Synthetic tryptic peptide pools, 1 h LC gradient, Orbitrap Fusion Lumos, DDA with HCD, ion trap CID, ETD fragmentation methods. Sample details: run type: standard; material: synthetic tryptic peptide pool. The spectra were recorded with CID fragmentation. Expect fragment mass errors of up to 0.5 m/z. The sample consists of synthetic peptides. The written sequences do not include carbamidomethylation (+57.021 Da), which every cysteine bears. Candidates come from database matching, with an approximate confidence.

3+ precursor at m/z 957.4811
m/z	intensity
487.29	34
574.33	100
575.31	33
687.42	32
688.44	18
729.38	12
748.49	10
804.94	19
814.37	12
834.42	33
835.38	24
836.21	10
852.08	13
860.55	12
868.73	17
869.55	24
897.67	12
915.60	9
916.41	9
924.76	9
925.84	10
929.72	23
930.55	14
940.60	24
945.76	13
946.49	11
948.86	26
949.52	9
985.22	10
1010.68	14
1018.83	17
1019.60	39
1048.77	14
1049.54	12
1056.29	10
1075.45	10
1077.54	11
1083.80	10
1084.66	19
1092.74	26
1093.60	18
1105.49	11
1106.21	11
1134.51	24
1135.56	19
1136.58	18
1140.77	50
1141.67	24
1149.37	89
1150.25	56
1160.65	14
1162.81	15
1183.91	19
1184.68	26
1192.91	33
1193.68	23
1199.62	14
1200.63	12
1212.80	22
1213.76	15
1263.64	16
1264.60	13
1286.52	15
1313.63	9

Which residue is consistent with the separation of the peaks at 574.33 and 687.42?
Spacing 113.09 -> leucine or isoleucine (L/I), residue mass 113.08.

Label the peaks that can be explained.
y4	487.29
y5	574.33
y6	687.42
y7	834.42
y9	1077.54
y10	1134.51
y11	1263.64
y18^2	1048.77
y21^2	1212.80
b16^2	897.67
b19^2	1092.74
b20^2	1149.37
b21^2	1192.91
y8-NH3	946.49
y5 13C	575.31
y6 13C	688.44
y10 13C	1135.56
y11 13C	1264.60

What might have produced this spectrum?
ADIM[Oxidation]TNLQDIIHLLEGNEFISPQSR
Estimated confidence: 0.99